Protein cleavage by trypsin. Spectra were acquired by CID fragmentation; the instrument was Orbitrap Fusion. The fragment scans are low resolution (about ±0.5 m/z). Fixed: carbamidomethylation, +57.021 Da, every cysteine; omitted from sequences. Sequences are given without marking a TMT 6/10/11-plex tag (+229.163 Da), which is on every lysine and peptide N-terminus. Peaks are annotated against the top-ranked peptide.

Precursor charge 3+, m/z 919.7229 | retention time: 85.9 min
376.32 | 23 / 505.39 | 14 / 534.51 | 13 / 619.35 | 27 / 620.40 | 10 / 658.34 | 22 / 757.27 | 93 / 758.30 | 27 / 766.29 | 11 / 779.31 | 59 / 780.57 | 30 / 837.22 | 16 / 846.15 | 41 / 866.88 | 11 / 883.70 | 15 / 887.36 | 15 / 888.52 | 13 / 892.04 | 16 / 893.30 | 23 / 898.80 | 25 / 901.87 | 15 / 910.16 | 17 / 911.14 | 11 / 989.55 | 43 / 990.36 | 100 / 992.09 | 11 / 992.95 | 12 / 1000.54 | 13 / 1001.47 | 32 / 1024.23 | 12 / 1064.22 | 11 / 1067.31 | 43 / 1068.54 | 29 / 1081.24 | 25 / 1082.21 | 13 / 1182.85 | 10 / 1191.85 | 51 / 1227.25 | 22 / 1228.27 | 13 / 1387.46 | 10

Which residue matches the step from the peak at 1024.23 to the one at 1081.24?
The gap is 57.01, which matches glycine (G), residue mass 57.02.

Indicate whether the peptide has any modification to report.
No modifications to list.

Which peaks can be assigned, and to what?
- 376.32: y1
- 505.39: y2
- 619.35: y3
- 620.40: y3 13C
- 658.34: b4
- 757.27: b5
- 758.30: b5 13C
- 766.29: y10^2+
- 779.31: y4
- 846.15: y11^2+
- 893.30: y5-NH3
- 910.16: y5 or y12-H2O^2+
- 990.36: b14^2+
- 1024.23: y6
- 1067.31: b7
- 1081.24: y7
- 1082.21: y7 13C
- 1191.85: b17^2+
- 1387.46: b9

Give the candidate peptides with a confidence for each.
DSPEVYFCCCEGNMCNEK
Reliability: 0.99
Could also be: none